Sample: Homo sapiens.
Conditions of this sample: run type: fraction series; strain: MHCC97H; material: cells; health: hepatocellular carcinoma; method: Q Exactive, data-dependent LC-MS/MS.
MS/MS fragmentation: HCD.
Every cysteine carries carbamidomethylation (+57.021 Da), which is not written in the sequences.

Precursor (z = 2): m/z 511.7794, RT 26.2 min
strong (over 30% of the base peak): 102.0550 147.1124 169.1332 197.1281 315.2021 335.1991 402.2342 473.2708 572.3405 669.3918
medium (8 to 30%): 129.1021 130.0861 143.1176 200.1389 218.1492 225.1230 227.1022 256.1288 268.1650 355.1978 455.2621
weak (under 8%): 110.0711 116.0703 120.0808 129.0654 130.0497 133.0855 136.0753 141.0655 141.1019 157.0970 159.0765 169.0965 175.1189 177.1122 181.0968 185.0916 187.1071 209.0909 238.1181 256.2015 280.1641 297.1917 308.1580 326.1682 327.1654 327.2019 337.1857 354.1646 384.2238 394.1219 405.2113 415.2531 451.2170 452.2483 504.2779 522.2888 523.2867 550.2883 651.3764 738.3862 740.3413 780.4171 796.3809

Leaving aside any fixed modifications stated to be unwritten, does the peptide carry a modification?
Yes. Modification list: cyclisation to pyroglutamate on the N-terminus.

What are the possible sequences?
1. [-17.0265]-QLEPVASPAK 99%

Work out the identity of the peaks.
147.1124 [y1]; 218.1492 [y2]; 315.2021 [y3]; 402.2342 [y4]; 473.2708 [y5]; 572.3405 [y6]; 669.3918 [y7]; 335.1991 [y7^2]; 225.1230 [b2]; 354.1646 [b3]; 451.2170 [b4]; 550.2883 [b5]; 129.1021 [y1-H2O]; 130.0861 [y1-NH3]; 200.1389 [y2-H2O]; 297.1917 [y3-H2O]; 384.2238 [y4-H2O]; 455.2621 [y5-H2O]; 651.3764 [y7-H2O]; 780.4171 [y8-H2O]; 197.1281 [a2]; 326.1682 [a3]; 522.2888 [a5]; 141.0655 [internal AS-H2O]; 141.1019 [internal PA-CO]; 157.0970 [internal SP-CO]; 159.0765 [internal AS]; 169.0965 [internal PA]; 185.0916 [internal SP]; 209.0909 [internal EP-H2O]; 227.1022 [internal EP]; 238.1181 [internal ASP-H2O]; 256.1288 [internal ASP]; 268.1650 [internal PVA]; 327.1654 [internal ASPA]; 355.1978 [internal PVAS]; 452.2483 [internal PVASP]; 523.2867 [internal PVASPA]; 102.0550 [immonium E]

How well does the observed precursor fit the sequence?
Against the calculated m/z of 511.7795, the error is -0.2 ppm.

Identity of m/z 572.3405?
The peak at m/z 572.3405 is assigned to y6, which represents the last 6 residues (VASPAK), charge 1+.

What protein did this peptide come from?
Plectin (PLEC, Q15149), residues 1429 to 1438.

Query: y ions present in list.
y1, y2, y3, y4, y5, y6 and y7.